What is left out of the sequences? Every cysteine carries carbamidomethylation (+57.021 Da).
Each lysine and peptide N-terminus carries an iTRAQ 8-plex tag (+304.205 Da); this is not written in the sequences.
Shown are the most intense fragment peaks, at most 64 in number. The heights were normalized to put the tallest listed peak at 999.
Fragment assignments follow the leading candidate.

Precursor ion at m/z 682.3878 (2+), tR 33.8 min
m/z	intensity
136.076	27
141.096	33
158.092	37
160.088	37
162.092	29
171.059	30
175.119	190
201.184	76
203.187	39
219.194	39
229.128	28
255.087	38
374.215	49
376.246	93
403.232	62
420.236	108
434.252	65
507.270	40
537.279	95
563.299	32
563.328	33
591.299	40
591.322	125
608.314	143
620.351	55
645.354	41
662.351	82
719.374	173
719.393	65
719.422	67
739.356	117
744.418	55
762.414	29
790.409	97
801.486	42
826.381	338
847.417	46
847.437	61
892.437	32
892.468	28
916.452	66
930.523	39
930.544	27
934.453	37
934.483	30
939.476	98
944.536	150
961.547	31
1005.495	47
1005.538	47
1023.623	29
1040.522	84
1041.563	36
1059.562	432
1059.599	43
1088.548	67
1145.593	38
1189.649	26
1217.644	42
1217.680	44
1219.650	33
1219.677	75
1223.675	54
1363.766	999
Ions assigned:
y(1): 175.119
y(3): 403.232
y(5): 645.354
y(6): 744.418
y(8): 944.536
b(1): 420.236
b(2): 507.270
b(3): 620.351
b(4): 719.422
b(6): 961.547
b(8): 1189.649
y(1)-NH3: 158.092
p: 1363.766
Top candidate: DSIVLELDR
Confidence in the match: 99%
Formula: C52[13C]7H102N15[15N]O20; Precursor mass error: -3.7 ppm; Cleavages seen: 6 of 8; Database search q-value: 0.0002; Source protein: Coatomer subunit epsilon (Cope, O89079); Location: 98-106; Protein's organism: Mus musculus; Precursor neutral mass: 1362.761 Da

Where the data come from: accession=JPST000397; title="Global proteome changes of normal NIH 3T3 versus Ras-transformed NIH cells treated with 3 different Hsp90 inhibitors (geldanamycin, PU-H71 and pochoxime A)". The sample was prepared from Mus musculus. Experimental condition: material: cultured fibroblast cells; time: 24 h treatment; medium: DMEM with 10% fetal bovine serum; mixed in run: normal NIH-3T3 and Ras-transformed NIH-3T3 cells treated with vehicle (DMSO), geldanamycin, PU-H71 or pochoxime A. Protein digestion was performed with trypsin. The instrument was TripleTOF 5600.